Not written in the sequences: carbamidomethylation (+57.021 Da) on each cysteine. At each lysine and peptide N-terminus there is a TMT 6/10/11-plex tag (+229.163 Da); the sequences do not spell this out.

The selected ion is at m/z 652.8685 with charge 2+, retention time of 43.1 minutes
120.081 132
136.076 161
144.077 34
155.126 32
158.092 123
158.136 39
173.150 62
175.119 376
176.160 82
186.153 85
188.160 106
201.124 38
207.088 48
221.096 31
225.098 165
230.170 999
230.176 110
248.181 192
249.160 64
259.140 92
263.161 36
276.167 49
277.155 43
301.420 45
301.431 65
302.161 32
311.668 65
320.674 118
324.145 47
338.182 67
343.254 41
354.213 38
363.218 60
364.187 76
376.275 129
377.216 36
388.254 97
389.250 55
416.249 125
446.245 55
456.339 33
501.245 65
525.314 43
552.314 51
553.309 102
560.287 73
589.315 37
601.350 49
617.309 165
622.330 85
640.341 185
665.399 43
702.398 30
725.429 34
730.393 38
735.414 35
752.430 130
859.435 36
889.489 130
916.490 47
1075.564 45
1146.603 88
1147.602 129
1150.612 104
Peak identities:
175.12,y(1) +R
276.17,y(2) +T
389.25,y(3) +I
552.31,y(4) +Y
665.40,y(5) +I
752.43,y(6) +S
889.49,y(7) +H
416.25,b(1) +W
553.31,b(2) +H
640.34,b(3) +S
377.22,b(4)^2 +I
916.49,b(5) +Y
158.09,y(1)-NH3
259.14,y(2)-NH3
622.33,b(3)-H2O
735.41,b(4)-H2O
388.25,a(1)
525.31,a(2)
338.18,int HSI
364.19,int SIY
501.25,int HSIY
136.08,Y immonium
230.17,cleaved tag
Peptide candidates:
- WHSIYITR 99%
Chemical formula: C59[13C]4H94N15[15N]O14
Monoisotopic mass: 1303.7240 Da
Error: -1.2 ppm
Share of listed intensity explained: 53%
Backbone bonds with an ion: 7 of 7
Taxon: Mus musculus
Precursor neutral mass: 1303.722 Da
Residues whose order the peaks leave open: none

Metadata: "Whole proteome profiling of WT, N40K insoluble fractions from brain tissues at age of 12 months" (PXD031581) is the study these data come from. Species: Mus musculus. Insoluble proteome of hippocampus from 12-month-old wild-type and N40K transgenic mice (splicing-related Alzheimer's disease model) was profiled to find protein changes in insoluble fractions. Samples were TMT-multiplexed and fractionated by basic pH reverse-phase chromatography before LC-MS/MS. Sample details: run type: fraction series; material: hippocampus; time: 12 months of age; extract: RIPA-insoluble fraction (8 M urea, 2% SDS); tmt mix: wild type and N40K transgenic; fraction: 29. Enzymatic digestion was performed using trypsin. For these measurements the instrument was Q Exactive HF and fragmentation was done by HCD.